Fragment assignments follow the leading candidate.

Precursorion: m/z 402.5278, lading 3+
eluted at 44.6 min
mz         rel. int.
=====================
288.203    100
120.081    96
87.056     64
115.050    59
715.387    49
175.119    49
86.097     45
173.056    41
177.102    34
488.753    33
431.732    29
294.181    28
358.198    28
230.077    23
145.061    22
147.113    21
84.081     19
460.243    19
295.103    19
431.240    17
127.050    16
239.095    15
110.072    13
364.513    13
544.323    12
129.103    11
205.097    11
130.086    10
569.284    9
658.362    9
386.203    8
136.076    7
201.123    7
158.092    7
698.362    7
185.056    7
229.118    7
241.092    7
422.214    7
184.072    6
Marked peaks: y1 +K at 147.113, y2 +F at 294.181, y3 +H at 431.240, y4 +L at 544.323, y5 +N at 658.362, y6 +G at 715.387, y6 2+ at 358.198, y7 2+ +F at 431.732, y8 2+ +G at 460.243, y9 2+ +G at 488.753, y10 3+ +N(deam) at 364.513, b2 +GG at 115.050, b3 +N(deam) at 230.077, y1-H2O at 129.103, y1-NH3 at 130.086, y6-NH3 at 698.362, a2 at 87.056, internal GN(deam)-CO at 145.061, internal GN(deam) at 173.056, internal GF-CO at 177.102, internal GF at 205.097, internal GNLH at 422.214, imm K-NH3 at 84.081, imm L/I at 86.097, imm H at 110.072, imm F at 120.081
Ranked matches: {"GGN(deam)GGFGNLHFK": "99%"}
Modified residues: deamidation on N3 | Molecular formula: C54H76N16O16 | Calculated monoisotopic mass: 1204.5625 Da | Cleavages seen: 10 of 11 | Measured neutral mass: 1204.562 Da | Order not shown by the fragments: none

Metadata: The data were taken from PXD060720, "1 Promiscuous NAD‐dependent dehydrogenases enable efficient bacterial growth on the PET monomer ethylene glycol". The sample was sourced from Paracoccus denitrificans SD1. The study asks which enzymes let Paracoccus denitrificans grow on the PET monomer ethylene glycol. Label-free whole-cell proteomics compared cells grown on ethylene glycol with cells grown on glyoxylate, and also profiled laboratory-evolved strains grown on ethylene glycol. Recorded for this sample: material: cells. Digest: trypsin. MS2 spectra: HCD, acquired on Orbitrap Exploris 480.